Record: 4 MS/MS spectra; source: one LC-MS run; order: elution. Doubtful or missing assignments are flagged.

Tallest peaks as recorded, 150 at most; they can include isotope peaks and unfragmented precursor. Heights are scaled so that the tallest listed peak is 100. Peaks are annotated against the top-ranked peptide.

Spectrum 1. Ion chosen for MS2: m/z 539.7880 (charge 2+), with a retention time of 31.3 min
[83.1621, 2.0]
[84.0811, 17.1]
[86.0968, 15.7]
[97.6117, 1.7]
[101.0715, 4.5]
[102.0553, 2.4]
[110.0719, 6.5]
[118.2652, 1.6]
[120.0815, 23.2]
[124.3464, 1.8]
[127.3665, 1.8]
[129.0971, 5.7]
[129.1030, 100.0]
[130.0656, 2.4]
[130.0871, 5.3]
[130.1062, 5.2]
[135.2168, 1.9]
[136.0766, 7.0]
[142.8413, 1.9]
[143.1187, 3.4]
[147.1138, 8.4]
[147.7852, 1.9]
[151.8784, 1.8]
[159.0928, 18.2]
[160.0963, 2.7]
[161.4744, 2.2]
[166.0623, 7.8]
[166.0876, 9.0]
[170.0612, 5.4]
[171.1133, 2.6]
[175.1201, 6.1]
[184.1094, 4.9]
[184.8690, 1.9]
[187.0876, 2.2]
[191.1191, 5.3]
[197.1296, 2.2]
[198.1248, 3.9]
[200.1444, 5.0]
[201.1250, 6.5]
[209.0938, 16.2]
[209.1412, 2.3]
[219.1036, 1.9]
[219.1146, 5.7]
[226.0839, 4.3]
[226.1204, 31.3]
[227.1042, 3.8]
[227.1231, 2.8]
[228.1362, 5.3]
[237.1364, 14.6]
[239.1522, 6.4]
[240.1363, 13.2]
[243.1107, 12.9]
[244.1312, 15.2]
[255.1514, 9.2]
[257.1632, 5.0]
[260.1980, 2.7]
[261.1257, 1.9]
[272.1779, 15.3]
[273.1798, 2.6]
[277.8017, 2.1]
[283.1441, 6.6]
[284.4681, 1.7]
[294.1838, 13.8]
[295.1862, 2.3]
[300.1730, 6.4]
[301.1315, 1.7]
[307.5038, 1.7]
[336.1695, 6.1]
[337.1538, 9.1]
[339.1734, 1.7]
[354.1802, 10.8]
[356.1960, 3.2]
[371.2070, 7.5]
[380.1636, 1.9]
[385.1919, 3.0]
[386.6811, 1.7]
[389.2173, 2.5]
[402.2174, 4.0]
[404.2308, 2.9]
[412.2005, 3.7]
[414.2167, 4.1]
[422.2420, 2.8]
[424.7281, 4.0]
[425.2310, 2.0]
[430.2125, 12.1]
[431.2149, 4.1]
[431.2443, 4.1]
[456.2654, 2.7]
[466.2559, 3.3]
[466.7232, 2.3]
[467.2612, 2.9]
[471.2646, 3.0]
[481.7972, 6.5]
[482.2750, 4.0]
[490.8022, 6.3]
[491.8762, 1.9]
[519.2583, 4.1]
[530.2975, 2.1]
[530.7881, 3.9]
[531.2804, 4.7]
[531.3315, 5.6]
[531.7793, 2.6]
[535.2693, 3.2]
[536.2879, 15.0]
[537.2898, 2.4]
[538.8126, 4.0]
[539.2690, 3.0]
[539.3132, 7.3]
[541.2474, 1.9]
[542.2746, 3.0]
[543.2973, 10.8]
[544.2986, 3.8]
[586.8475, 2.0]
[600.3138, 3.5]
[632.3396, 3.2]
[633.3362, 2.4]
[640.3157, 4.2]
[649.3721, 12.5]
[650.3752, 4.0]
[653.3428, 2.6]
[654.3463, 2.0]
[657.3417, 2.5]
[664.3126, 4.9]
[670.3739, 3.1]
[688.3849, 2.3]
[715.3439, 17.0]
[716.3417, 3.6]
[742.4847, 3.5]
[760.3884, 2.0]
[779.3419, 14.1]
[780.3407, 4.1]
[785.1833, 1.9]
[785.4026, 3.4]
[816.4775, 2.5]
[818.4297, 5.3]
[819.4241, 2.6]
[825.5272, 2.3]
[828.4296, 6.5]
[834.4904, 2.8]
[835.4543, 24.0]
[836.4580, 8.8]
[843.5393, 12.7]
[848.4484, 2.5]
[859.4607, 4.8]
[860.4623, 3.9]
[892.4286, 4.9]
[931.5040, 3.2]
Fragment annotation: no ion series assigned
Leading candidate: unassigned

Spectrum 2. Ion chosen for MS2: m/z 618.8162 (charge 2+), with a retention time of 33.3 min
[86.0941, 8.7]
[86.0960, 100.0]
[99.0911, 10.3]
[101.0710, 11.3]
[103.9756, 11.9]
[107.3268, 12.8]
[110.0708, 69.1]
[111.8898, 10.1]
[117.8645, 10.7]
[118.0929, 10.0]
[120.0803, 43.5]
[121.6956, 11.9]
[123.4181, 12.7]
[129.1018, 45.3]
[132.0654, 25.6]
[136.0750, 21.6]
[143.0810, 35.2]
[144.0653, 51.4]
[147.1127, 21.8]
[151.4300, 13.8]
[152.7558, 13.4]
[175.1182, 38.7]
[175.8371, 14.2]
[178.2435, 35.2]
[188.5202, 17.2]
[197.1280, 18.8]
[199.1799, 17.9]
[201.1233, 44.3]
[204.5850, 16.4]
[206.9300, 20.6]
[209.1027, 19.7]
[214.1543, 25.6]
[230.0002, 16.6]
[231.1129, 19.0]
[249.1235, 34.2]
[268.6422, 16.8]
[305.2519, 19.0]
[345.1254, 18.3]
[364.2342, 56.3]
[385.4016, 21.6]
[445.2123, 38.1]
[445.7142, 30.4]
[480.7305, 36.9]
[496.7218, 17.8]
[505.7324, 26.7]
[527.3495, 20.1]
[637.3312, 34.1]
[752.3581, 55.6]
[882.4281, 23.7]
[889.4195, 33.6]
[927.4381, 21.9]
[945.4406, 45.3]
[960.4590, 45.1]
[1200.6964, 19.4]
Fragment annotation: no ion series assigned
Leading candidate: not identified

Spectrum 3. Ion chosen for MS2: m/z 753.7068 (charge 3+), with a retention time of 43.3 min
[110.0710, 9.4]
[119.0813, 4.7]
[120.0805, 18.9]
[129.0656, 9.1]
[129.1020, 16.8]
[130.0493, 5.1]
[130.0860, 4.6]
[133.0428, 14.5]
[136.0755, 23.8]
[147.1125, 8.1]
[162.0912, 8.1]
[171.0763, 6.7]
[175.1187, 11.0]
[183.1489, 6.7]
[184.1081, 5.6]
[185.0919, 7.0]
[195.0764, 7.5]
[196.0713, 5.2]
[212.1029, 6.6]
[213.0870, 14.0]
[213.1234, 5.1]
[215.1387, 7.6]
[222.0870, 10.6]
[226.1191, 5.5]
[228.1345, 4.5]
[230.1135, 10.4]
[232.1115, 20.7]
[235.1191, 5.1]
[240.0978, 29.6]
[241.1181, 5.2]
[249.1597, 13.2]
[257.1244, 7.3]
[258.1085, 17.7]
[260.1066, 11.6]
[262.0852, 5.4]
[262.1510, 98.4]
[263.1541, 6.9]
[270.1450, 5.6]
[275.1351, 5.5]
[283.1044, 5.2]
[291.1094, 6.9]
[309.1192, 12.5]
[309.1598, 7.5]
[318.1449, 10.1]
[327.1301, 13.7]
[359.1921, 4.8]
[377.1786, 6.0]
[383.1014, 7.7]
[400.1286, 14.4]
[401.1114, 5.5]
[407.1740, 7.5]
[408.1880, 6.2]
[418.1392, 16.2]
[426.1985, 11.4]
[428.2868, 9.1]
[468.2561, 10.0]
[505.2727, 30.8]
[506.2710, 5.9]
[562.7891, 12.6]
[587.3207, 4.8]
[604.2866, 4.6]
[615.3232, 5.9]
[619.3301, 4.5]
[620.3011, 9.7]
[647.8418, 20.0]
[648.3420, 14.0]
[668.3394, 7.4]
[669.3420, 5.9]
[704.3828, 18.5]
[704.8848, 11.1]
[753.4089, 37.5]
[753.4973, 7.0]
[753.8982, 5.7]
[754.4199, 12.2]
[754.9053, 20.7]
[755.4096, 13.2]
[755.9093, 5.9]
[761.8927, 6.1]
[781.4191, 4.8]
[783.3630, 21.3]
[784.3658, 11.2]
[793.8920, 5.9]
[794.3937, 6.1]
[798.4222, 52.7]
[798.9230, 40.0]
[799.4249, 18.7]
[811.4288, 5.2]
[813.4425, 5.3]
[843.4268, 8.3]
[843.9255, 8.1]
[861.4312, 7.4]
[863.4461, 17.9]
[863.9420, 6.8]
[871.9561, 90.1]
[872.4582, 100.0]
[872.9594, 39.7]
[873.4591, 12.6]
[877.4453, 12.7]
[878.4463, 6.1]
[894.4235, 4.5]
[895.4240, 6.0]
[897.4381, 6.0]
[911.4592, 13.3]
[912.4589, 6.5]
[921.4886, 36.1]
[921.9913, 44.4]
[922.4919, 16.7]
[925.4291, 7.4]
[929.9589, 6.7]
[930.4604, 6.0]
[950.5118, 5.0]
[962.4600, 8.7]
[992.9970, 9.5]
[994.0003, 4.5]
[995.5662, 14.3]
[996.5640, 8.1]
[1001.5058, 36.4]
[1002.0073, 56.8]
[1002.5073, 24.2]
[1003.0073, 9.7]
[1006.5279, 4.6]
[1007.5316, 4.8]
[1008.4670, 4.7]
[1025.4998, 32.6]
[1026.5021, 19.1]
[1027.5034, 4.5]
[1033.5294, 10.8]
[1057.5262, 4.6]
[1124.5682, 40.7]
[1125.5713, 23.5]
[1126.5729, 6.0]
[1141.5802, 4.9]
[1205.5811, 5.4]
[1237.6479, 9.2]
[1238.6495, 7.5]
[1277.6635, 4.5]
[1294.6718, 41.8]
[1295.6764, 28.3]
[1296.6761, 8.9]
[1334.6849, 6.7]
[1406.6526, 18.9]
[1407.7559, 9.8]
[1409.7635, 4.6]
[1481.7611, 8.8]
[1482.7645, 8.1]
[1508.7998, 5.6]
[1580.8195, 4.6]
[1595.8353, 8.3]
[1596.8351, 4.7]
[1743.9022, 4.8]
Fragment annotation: no ion series assigned
Leading candidate: not identified

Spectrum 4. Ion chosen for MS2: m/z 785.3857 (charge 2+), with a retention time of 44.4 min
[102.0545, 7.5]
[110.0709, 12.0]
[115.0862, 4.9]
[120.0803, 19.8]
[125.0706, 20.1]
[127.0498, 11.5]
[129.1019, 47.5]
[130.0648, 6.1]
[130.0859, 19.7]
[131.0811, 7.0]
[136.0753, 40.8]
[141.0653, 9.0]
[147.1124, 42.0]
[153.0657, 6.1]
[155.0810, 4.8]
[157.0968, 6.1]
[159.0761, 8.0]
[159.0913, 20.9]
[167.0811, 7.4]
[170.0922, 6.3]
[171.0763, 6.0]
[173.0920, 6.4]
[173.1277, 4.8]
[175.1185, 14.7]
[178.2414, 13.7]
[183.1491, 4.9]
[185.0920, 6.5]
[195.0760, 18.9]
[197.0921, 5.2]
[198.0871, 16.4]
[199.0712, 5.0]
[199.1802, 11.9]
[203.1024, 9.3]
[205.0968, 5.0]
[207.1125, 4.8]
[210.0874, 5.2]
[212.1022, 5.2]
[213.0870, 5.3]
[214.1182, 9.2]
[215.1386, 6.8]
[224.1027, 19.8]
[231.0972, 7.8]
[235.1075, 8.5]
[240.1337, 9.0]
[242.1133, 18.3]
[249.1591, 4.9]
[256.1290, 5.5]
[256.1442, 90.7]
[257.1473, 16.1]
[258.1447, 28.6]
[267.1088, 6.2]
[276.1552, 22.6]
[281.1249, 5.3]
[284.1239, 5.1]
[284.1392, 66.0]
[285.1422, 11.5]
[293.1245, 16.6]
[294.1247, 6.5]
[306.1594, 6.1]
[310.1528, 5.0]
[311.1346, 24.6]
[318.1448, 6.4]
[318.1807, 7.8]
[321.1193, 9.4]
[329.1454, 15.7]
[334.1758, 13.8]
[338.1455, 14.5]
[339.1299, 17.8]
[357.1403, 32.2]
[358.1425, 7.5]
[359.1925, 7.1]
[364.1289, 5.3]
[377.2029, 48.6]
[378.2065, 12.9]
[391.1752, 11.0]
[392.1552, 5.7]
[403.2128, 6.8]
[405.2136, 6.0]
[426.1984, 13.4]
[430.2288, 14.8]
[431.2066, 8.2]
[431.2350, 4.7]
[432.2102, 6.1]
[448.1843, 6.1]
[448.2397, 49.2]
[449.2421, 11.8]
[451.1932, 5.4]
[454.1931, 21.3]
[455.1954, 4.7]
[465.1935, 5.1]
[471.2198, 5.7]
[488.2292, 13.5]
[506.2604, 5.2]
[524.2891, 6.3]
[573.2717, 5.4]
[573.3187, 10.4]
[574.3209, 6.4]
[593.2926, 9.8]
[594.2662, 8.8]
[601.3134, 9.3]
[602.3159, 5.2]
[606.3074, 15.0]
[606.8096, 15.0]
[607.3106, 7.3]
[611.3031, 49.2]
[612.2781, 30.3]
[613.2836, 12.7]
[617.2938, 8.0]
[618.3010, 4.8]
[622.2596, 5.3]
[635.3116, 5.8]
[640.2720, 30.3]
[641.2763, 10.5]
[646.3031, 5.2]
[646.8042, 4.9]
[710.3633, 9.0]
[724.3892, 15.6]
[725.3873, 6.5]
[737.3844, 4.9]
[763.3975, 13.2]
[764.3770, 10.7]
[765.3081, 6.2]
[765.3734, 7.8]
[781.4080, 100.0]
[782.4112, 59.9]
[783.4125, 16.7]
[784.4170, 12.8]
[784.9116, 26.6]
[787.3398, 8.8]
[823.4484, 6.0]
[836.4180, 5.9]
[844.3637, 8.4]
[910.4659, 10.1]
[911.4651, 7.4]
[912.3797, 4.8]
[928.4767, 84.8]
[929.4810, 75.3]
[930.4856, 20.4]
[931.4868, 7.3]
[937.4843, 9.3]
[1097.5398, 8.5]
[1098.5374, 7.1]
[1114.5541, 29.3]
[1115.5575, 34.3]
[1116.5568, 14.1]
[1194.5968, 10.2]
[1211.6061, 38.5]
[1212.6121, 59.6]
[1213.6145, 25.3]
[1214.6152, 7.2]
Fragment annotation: no ion series assigned
Leading candidate: none found

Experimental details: The material is from Prevotella intermedia ATCC 25611 = DSM 20706. Anaerobic culture 24 h; membrane, vesicle and culture fluid fractions; partial TFMS deglycosylation; SDS-PAGE into 12 gel segments, in-gel trypsin digestion; nanoLC-MS/MS on Orbitrap Fusion Lumos with FAIMS (-25/-45 V), HCD and targeted CID. Sample details: strain: ATCC 25611; medium: brain-heart infusion and tryptic soy broth with hemin, vitamin K and cysteine; time: 24 h growth. Proteolysis: trypsin. Spectrometer: Orbitrap Fusion Lumos.